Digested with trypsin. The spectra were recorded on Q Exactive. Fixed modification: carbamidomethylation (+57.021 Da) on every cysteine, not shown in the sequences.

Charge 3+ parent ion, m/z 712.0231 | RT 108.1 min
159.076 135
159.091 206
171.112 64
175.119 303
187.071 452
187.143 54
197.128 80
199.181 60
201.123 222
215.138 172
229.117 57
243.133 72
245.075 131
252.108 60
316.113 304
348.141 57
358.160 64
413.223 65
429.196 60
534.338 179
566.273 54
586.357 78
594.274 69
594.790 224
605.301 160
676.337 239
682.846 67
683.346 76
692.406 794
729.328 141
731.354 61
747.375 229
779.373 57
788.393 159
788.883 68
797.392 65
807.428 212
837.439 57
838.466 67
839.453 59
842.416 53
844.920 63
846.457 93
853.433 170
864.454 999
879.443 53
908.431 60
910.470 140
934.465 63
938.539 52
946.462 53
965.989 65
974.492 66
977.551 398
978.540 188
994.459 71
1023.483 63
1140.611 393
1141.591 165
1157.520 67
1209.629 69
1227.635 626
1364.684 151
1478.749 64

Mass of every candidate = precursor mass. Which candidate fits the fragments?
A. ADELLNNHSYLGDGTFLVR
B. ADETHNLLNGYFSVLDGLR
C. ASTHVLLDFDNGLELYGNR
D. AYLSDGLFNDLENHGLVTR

Chosen: A (ADELLNNHSYLGDGTFLVR).

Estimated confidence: 99%
Marked peaks: 159.076 a(2), 171.112 int LG, 175.119 y(1), 187.071 b(2), 215.138 int EL-28, 243.133 int EL, 245.075 int DE, 252.108 int NH, 316.113 b(3), 358.160 int DEL, 429.196 b(4), 534.338 y(4), 682.846 y(12)^2+, 683.346 y(12)^2+ M+1, 692.406 y(6), 731.354 y(13)-17^2+, 807.428 y(7), 844.920 y(15)-17^2+, 853.433 y(15)^2+, 864.454 y(8), 965.989 y(17)-17^2+, 974.492 y(17)^2+, 994.459 b(9), 1140.611 y(10), 1157.520 b(10), 1209.629 y(11)-18, 1227.635 y(11), 1364.684 y(12), 1478.749 y(13)